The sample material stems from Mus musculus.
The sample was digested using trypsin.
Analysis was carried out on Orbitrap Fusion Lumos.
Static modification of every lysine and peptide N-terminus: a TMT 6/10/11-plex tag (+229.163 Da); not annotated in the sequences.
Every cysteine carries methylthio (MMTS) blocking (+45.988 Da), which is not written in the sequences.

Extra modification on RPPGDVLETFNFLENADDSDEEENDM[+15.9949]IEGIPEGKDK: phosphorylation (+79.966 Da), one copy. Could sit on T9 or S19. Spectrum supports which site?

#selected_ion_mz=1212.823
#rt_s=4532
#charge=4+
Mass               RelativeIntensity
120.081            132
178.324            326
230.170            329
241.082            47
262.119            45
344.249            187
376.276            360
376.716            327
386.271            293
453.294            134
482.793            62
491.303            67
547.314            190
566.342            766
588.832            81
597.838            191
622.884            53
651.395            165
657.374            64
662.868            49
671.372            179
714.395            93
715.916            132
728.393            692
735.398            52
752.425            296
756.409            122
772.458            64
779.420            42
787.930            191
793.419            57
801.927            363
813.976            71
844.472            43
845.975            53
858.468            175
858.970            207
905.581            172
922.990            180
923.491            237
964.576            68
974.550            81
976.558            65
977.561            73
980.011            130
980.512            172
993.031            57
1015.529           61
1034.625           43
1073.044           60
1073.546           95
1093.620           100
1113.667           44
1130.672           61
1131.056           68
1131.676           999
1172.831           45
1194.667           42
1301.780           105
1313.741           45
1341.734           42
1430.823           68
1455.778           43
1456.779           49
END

The site is S19, and the peptide is written RPPGDVLETFNFLENADDS[+79.9663]DEEENDM[+15.9949]IEGIPEGKDK. For b9++ at 597.838, b11++ at 728.393 and b12++ at 801.927, S19 gives a match and placement on T9 gives none.

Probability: 0.99
Explained peaks: 120.081 -> F immonium, 230.170 -> whole tag, 262.119 -> internal-FN, 376.276 -> y1, 376.716 -> b5++, 386.271 -> b1, 453.294 -> y4++, 482.793 -> b7++, 491.303 -> y2, 547.314 -> b8++, 566.342 -> y6++, 588.832 -> b9-H2O++, 597.838 -> b9++, 622.884 -> y7++, 651.395 -> y8++, 671.372 -> b10++, 715.916 -> y9++, 728.393 -> b11++, 735.398 -> b5-NH3, 752.425 -> b5, 756.409 -> internal-PEGKD, 772.458 -> y10++, 793.419 -> b12-NH3++, 801.927 -> b12++, 813.976 -> y11-CH4SO++, 845.975 -> y11++, 858.468 -> b13++, 858.970 -> b13++ isotope, 905.581 -> y4, 922.990 -> b14++, 923.491 -> b14++ isotope, 964.576 -> b7, 980.011 -> b15++, 980.512 -> b15++ isotope, 1015.529 -> b16++, 1034.625 -> y5, 1073.044 -> b17++, 1073.546 -> b17++ isotope, 1093.620 -> b8, 1113.667 -> y6-H2O, 1131.676 -> y6, 1194.667 -> b9, 1301.780 -> y8, 1313.741 -> a10, 1341.734 -> b10, 1430.823 -> y9, 1455.778 -> b11, 1456.779 -> b11 isotope